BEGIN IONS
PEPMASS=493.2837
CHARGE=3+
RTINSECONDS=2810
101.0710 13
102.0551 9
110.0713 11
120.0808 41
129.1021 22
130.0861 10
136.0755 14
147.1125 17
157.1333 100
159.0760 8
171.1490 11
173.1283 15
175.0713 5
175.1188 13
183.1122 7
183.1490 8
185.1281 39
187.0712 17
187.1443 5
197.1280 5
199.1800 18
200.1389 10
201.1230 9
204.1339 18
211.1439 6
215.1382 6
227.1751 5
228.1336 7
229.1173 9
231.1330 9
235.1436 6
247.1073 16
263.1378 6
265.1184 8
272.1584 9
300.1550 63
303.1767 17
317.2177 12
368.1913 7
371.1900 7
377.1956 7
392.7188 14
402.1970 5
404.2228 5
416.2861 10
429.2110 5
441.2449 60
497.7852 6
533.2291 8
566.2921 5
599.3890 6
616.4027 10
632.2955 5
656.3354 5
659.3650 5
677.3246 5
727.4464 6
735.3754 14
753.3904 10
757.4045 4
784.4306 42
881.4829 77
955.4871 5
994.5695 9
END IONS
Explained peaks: y(1)-H2O 129.1021 | y(1)-NH3 130.0861 | y(1) 147.1125 | a(2) 157.1333 | int(DA-CO) 159.0760 | int(LP-CO) 183.1490 | b(2) 185.1281 | int(DA) 187.0712 | int(IL-CO) 199.1800 | int(LD-CO) 201.1230 | int(LP) 211.1439 | int(IL) 227.1751 | int(LD) 229.1173 | a(3) 272.1584 | b(3) 300.1550 | b(4) 371.1900 | y(7) 2+ 392.7188 | y(8) 2+ 441.2449 | y(9) 2+ 497.7852 | y(7) 784.4306 | y(8) 881.4829 | y(9) 994.5695
Top candidate: ALDAILPPARPTDK
Confidence: secure, 99%
Modifications: none
Molecular formula: C66H112N18O20
Calculated mass: 1476.8300 Da
Precursor error: -0.5 ppm
Matched intensity: 59%
Cleavages seen: 7 of 13
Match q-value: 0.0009
Observed mass: 1476.829 Da

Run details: Taxonomy: Drosophila melanogaster. Proteins were digested with trypsin. Instrument used: Q Exactive. Fragmentation used: HCD.